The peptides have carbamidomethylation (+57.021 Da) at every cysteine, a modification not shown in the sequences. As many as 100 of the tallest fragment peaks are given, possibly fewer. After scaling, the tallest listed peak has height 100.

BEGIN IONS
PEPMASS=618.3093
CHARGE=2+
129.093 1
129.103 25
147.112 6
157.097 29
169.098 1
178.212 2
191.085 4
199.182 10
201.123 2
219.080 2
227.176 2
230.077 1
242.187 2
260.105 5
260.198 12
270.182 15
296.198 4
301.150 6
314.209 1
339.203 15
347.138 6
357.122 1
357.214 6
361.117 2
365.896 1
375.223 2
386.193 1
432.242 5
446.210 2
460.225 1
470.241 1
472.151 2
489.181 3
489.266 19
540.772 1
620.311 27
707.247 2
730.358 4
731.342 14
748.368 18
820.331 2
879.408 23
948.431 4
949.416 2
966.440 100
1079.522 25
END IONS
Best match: [Carbamyl]-LISMQMGGDLK (65%)
Precursor neutral mass: 1234.604 Da
Peak assignments:
129.103 → a1
147.112 → y1
157.097 → b1
191.085 → SM-CO internal
201.123 → IS internal
219.080 → SM internal
230.077 → GGD internal
242.187 → a2
260.105 → MQ internal
260.198 → y2
270.182 → b2
339.203 → b3-H2O
347.138 → SMQ internal
357.214 → b3
361.117 → MGGD internal
375.223 → y3
432.242 → y4
460.225 → ISMQ internal
470.241 → b4-H2O
489.266 → y5
620.311 → y6
730.358 → y7-H2O
731.342 → y7-NH3
748.368 → y7
879.408 → y8
948.431 → y9-H2O
949.416 → y9-NH3
966.440 → y9
1079.522 → y10

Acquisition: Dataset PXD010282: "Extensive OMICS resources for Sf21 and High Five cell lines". Species in the dataset: Spodoptera frugiperda and Trichoplusia ni. Sample conditions: strain: High Five; material: cells; extract: tryptic peptides, high pH reversed-phase prefractionated; method: MaxQuant Andromeda peak list, HCD FTMS. Proteins were proteolysed with trypsin. The software merged each recognised isotope cluster into one peak at charge 1.